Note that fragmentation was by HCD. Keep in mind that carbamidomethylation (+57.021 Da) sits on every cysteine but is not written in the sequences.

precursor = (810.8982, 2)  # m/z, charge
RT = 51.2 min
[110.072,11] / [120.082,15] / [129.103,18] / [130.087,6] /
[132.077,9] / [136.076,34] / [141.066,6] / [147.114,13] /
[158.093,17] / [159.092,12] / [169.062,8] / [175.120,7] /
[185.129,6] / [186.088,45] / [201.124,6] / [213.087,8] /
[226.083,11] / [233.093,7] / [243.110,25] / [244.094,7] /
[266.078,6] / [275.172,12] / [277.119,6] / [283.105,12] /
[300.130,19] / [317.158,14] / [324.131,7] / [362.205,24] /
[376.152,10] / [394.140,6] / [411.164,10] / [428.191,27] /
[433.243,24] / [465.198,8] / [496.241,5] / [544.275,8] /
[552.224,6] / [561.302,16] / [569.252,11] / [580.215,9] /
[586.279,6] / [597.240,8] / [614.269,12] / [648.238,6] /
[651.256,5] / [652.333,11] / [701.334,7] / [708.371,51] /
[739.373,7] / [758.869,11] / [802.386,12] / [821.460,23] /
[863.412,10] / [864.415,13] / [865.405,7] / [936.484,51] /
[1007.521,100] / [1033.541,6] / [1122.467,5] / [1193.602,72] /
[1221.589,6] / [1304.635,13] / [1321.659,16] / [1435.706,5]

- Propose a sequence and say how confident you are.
  NANQWADIFQASGAK [99%]

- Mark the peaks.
  120.082 = imm. F; 129.103 = y1-H2O; 130.087 = y1-NH3; 147.114 = y1; 158.093 = a2; 159.092 = imm. W; 169.062 = b2-NH3; 186.088 = b2; 201.124 = y2-NH3; 243.110 = NQ internal; 275.172 = y3; 283.105 = b3-NH3; 300.130 = b3; 362.205 = y4; 411.164 = b4-NH3; 428.191 = b4; 433.243 = y5; 544.275 = y6-NH3; 561.302 = y6; 586.279 = a5; 597.240 = b5-NH3; 614.269 = b5; 652.333 = y12-H2O(2+); 708.371 = y7; 802.386 = precursor-NH3(2+); 821.460 = y8; 936.484 = y9; 1007.521 = y10; 1193.602 = y11; 1304.635 = y12-NH3; 1321.659 = y12; 1435.706 = y13

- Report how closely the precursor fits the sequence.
  The m/z should be 810.8919 in theory, so the error is +7.8 ppm.

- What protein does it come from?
  Plasma alpha-L-fucosidase (FUCA2, Q9BTY2), residues 113 to 127.